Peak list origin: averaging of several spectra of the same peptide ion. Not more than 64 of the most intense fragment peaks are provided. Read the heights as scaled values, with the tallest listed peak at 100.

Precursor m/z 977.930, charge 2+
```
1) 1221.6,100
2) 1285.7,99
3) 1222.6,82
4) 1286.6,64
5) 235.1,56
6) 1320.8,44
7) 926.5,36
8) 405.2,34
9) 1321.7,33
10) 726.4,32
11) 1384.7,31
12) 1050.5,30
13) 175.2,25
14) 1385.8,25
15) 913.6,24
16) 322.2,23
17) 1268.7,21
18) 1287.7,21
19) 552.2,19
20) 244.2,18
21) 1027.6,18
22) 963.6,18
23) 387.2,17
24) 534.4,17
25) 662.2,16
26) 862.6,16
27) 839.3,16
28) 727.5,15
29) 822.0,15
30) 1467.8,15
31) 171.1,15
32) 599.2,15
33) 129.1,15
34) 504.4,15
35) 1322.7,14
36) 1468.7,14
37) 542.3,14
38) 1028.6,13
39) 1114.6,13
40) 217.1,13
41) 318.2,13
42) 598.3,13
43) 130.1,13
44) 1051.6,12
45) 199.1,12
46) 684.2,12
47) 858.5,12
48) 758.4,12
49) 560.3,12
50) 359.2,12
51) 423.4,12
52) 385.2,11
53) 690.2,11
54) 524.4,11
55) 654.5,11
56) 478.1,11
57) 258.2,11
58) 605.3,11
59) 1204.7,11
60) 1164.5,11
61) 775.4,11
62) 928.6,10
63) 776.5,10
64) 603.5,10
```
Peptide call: M(ox)SSTFVGN(deam)STSIQEM(ox)FR (prob. 0.99)
Modifications: oxidation on M1, deamidation on N8 and oxidation on M15
Formula: C81H127N21O31S2
Share of listed intensity explained: 31%
Backbone bonds with an ion: 9 of 16
Residues whose order the peaks leave open: M1-S2, S3-T4, F5-V6, G7-N8, I12-Q13, E14-F16
Peaks accounted for: 175.2 = y1 | 598.3 = y4 | 839.3 = y6 | 926.5 = y7 | 1027.6 = y8 | 1114.6 = y9 | 1286.6 = y11 | 235.1 = b2 | 423.4 = b4 | 928.6 = b9 | 217.1 = b2-H2O | 405.2 = b4-H2O | 552.2 = b5-H2O | 542.3 = a5 | 322.2 = b3 or y2 | 726.4 = y5 or b7 | 1028.6 = y8+i | 1287.7 = y11+i

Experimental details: Biological source: Zea mays. Fragmentation was carried out by HCD. The fragment scans are low resolution (about ±0.5 m/z).